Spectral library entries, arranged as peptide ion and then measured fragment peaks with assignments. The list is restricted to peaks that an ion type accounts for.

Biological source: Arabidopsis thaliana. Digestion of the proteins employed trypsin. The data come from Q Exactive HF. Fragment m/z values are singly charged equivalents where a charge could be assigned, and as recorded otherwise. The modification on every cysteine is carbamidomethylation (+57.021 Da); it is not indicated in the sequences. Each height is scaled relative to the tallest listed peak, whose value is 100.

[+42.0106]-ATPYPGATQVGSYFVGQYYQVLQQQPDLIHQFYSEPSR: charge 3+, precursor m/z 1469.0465
1588.775 / 100 = y13,
2824.341 / 60 = y23,
3912.862 / 52 = y34-H2O,
2086.037 / 29 = y17,
1150.529 / 28 = y9,
554.294 / 26 = internal-PGATQV,
359.204 / 26 = y3,
3320.566 / 23 = y27,
1844.892 / 21 = y15,
312.155 / 19 = b3,
1013.471 / 18 = y8,
1376.693 / 18 = y11,
885.410 / 16 = y7,
738.341 / 15 = y6,
455.226 / 15 = internal-PGATQ,
2639.287 / 15 = y21,
2476.221 / 15 = y20,
1955.925 / 14 = y16-NH3,
4172.977 / 14 = y36-H2O,
1716.836 / 13 = y14,
2185.099 / 13 = y18,
575.276 / 12 = y5,
850.411 / 12 = y14-NH3 2+,
486.235 / 11 = internal-PYPGA,
1972.950 / 11 = y16,
327.167 / 10 = internal-PGAT,
475.218 / 9 = b4,
587.282 / 9 = internal-PYPGAT,
3688.750 / 9 = y31-NH3,
914.445 / 9 = y15-NH3 2+,
1263.606 / 9 = y10,
2313.161 / 8 = y19,
415.196 / 8 = internal-PYPG,
457.207 / 8 = b4-H2O,
1028.500 / 7 = b10,
447.224 / 7 = a4,
682.321 / 7 = b7-H2O,
700.332 / 6 = b7,
1010.493 / 6 = b10-H2O,
488.247 / 5 = y4
ID confidence: 99%

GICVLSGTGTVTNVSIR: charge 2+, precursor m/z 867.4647
1191.632 / 100 = y12,
1304.715 / 64 = y13,
1104.600 / 61 = y11,
331.143 / 58 = b3,
946.531 / 37 = y9,
430.212 / 33 = b4,
1047.578 / 22 = y10,
260.106 / 17 = internal-CV,
375.235 / 17 = y3,
133.043 / 16 = C(cam) immonium,
689.395 / 16 = y6,
1403.783 / 16 = y14,
1173.620 / 14 = y12-H2O,
232.111 / 12 = internal-CV-CO,
1286.702 / 11 = y13-H2O,
889.511 / 10 = y8,
515.300 / 10 = a5,
373.191 / 9 = internal-ICV,
543.295 / 8 = b5,
175.119 / 8 = y1,
788.467 / 7 = y7,
1086.591 / 7 = y11-H2O,
402.217 / 5 = a4,
588.350 / 5 = y5,
171.113 / 4 = b2,
630.329 / 4 = b6,
143.118 / 4 = a2,
602.334 / 4 = a6,
770.386 / 4 = b8-H2O,
474.304 / 3 = y4,
303.149 / 3 = a3,
1385.765 / 3 = y14-H2O,
288.202 / 2 = y2,
773.407 / 2 = y15-H2O 2+,
460.224 / 2 = internal-CVLS,
612.316 / 2 = b6-H2O,
201.123 / 1 = internal-LS
ID confidence: 99%

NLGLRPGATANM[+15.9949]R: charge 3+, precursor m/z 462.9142
1159.599 / 100 = y11,
1095.601 / 91 = y11-CH4SO,
200.139 / 44 = a2,
228.135 / 8 = b2,
551.792 / 8 = y10 2+,
1208.682 / 8 = y12-CH4SO,
175.118 / 7 = y1,
636.846 / 7 = y12 2+,
608.277 / 5 = y5,
495.254 / 4 = y9 2+,
833.388 / 4 = y8,
1038.584 / 3 = y10-CH4SO,
158.093 / 2 = y1-NH3,
662.288 / 2 = y6-NH3,
571.294 / 2 = y11-H2O 2+,
769.394 / 2 = y8-CH4SO,
436.194 / 2 = y3,
443.238 / 2 = y4-CH4SO
ID confidence: 99%

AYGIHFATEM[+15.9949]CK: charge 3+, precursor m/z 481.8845
136.076 / 100 = Y immonium,
207.113 / 74 = a2,
1039.432 / 56 = y8,
1209.537 / 39 = y10,
110.072 / 31 = H immonium,
902.372 / 29 = y7,
308.172 / 27 = internal-GIH,
1372.603 / 21 = y11,
975.432 / 20 = y8-CH4SO,
755.304 / 18 = y6,
1145.541 / 15 = y10-CH4SO,
838.373 / 13 = y7-CH4SO,
1308.602 / 12 = y11-CH4SO,
120.081 / 11 = F immonium,
684.264 / 10 = y5,
129.102 / 10 = y1-H2O,
285.134 / 9 = internal-HF,
235.107 / 8 = b2,
307.144 / 8 = y2,
454.175 / 6 = y3,
147.113 / 6 = y1,
691.305 / 6 = y6-CH4SO,
257.138 / 5 = internal-HF-CO,
455.241 / 5 = internal-GIHF,
102.055 / 5 = E immonium,
471.233 / 5 = internal-YGIH,
620.271 / 4 = y5-CH4SO,
390.180 / 3 = y3-CH4SO
ID confidence: 99%

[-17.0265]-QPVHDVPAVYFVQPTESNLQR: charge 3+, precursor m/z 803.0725
944.479 / 100 = y8,
926.472 / 57 = b9,
1089.536 / 53 = b10,
659.314 / 25 = b6,
1072.536 / 20 = y9,
1236.604 / 17 = b11,
827.405 / 15 = b8,
1054.529 / 12 = y9-H2O,
1055.512 / 10 = y9-NH3,
1171.606 / 8 = y10,
617.336 / 8 = y5,
847.429 / 7 = y7,
560.245 / 6 = b5,
1463.726 / 6 = b13,
746.381 / 5 = y6,
1335.666 / 5 = b12,
311.138 / 4 = internal-YF,
219.149 / 3 = internal-FV-CO,
283.143 / 3 = internal-YF-CO,
228.134 / 3 = internal-VQ,
631.320 / 3 = a6,
898.477 / 3 = a9,
175.119 / 3 = y1,
1318.671 / 3 = y11,
247.144 / 2 = internal-FV,
618.806 / 2 = b11 2+,
375.202 / 2 = internal-FVQ,
756.372 / 2 = b7,
171.113 / 2 = internal-AV,
303.177 / 2 = y2,
1208.604 / 2 = a11,
1061.539 / 1 = a10,
410.206 / 1 = internal-VYF,
199.107 / 1 = internal-PT,
530.308 / 1 = y4,
445.216 / 1 = b4
ID confidence: 99%

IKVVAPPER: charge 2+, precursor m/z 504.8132
767.441 / 100 = y7,
668.373 / 65 = y6,
498.267 / 39 = y4,
569.304 / 39 = y5,
242.186 / 38 = b2,
86.097 / 38 = L/I immonium,
895.535 / 33 = y8,
341.256 / 22 = b3,
72.081 / 19 = V immonium,
84.081 / 17 = K-NH3 immonium,
175.119 / 13 = y1,
84.045 / 9 = E-H2O immonium,
481.240 / 6 = y4-NH3,
511.360 / 6 = b5,
323.245 / 5 = b3-H2O,
70.066 / 5 = P immonium,
102.056 / 4 = E immonium,
327.241 / 4 = internal-KVV,
286.154 / 4 = y2-H2O,
169.098 / 3 = internal-AP,
440.320 / 3 = b4,
225.160 / 3 = b2-NH3,
199.144 / 2 = internal-VV
ID confidence: 99%